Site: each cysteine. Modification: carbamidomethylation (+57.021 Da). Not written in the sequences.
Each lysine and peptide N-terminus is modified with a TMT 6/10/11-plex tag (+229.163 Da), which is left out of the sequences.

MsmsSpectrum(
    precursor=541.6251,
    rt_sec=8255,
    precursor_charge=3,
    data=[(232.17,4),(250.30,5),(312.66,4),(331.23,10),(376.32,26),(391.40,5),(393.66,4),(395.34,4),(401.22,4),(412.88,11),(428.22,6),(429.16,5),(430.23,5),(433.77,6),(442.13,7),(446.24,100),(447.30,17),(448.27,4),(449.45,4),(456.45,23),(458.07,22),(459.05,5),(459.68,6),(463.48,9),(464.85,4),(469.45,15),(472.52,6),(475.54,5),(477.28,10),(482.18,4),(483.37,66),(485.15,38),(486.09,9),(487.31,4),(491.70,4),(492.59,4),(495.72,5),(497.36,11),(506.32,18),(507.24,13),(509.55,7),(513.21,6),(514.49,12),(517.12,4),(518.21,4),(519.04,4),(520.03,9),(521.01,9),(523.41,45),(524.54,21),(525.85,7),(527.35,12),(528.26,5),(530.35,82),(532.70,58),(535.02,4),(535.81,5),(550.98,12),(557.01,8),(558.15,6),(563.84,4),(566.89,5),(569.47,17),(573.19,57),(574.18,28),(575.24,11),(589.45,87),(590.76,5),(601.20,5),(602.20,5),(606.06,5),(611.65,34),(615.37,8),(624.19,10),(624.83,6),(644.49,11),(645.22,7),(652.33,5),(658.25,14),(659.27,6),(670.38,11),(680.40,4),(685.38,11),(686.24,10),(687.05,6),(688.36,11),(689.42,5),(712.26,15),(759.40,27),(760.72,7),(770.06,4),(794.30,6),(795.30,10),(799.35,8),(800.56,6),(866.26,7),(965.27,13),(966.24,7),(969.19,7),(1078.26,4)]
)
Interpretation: MGMYPGVLVPSSR
P(correct): 90%
Formula: C69[13C]4H120N17[15N]O19S2
Theoretical neutral mass: 1621.8523 Da
Precursor error: +0.7 ppm
Species: Homo sapiens
Order not shown by the fragments: M1-Y4, P5-G6, L8-V9, P10-R13
Matched peaks:
446.24,y4
447.30,y4 iso1
456.45,y9^2+
483.37,b7^2+
589.45,b9^2+
658.25,y6
659.27,y6 iso1
712.26,b4
866.26,b6
965.27,b7
966.24,b7 iso1

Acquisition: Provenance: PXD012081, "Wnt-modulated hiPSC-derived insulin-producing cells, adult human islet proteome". The sample is from Homo sapiens. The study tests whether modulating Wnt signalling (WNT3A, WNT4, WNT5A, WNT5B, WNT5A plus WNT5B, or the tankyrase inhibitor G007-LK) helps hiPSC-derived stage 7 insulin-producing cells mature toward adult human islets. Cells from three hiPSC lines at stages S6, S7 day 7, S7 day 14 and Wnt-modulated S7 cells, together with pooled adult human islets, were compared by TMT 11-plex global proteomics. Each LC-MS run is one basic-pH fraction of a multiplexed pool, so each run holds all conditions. Conditions of this sample: run type: fraction series; material: hiPSC-derived pancreatic endocrine cells and adult pancreatic islets (mixed in TMT pool); extract: basic pH reversed-phase peptide fraction. Proteolytic enzyme: trypsin. Tandem mass spectra were obtained on Orbitrap Fusion by means of CID fragmentation. Fragment m/z values are accurate only to about 0.5.